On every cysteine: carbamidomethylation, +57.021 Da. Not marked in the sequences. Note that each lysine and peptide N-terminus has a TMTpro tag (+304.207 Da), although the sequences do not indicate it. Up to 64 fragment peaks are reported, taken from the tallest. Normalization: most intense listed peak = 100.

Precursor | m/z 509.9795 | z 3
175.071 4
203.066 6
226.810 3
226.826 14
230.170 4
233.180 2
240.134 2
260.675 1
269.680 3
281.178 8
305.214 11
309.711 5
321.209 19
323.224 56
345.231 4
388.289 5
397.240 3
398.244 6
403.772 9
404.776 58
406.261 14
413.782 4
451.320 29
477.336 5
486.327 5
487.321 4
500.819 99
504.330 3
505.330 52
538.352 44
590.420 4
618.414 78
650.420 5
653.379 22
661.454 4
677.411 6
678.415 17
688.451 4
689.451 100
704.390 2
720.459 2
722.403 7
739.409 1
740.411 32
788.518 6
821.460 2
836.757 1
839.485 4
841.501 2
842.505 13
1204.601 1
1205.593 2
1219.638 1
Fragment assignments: 451.32 (y1) | 538.35 (y2) | 269.68 (y2^2+) | 653.38 (y3) | 740.41 (y4) | 839.49 (y5) | 406.26 (b1) | 505.33 (b2) | 618.41 (b3) | 689.45 (b4) | 788.52 (b5) | 260.68 (y2-H2O^2+) | 722.40 (y4-H2O) | 487.32 (b2-H2O) | 477.34 (a2) | 590.42 (a3) | 661.45 (a4) | 175.07 (internal-SD-CO) | 203.07 (internal-SD) | 305.21 (tag ion)
Candidate: TVLAVSDSK (confidence 0.99)
PTMs: only the fixed ones
Matched intensity: 54%
Precursor neutral mass: 1526.917 Da
Residues whose order the peaks leave open: none

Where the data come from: Digestion: trypsin. Measurements were performed with Orbitrap Fusion Lumos as the instrument.